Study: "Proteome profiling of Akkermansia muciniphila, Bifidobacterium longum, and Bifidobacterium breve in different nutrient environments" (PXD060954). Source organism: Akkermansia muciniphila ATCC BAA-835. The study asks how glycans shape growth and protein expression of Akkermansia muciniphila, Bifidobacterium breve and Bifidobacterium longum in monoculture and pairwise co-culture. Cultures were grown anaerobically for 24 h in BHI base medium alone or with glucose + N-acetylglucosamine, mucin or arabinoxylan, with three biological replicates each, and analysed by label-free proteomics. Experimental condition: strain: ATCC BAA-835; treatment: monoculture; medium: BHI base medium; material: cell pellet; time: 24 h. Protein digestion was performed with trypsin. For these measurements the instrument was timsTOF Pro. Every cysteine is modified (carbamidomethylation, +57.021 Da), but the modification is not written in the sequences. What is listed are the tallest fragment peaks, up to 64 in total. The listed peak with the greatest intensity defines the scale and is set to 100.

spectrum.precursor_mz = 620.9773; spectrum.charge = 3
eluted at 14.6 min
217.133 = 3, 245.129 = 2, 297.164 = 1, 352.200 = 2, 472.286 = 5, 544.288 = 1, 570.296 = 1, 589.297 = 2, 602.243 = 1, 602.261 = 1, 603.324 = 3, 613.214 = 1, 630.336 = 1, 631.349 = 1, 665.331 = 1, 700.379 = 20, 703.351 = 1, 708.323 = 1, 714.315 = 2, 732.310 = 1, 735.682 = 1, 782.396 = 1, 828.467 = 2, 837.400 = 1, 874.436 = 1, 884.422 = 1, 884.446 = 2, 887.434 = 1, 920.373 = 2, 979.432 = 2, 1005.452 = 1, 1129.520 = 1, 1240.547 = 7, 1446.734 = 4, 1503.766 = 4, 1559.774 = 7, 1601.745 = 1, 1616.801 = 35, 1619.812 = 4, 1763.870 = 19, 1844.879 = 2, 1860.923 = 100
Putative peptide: PFGGGGESSSGLKPMPSIR
Est. probability: 99%
Theoretical neutral mass: 1859.9200 Da | Error: -5.3 ppm | Backbone bonds with an ion: 9 of 18 | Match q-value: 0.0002 | Source protein: Type II and III secretion system protein (Amuc_1098, B2UR39) | Location: 451-469 | Species: Akkermansia muciniphila | Precursor neutral mass: 1859.910 Da | Residues whose order the peaks leave open: G4-E7, S8-G11, P16-R19
Ions assigned: 472.286 -> y4, 603.324 -> y5, 700.379 -> y6, 828.467 -> y7, 630.336 -> y12^2, 1559.774 -> y16, 1616.801 -> y17, 1763.870 -> y18, 245.129 -> b2, 602.261 -> b7, 920.373 -> b11, 217.133 -> a2, 1860.923 -> parent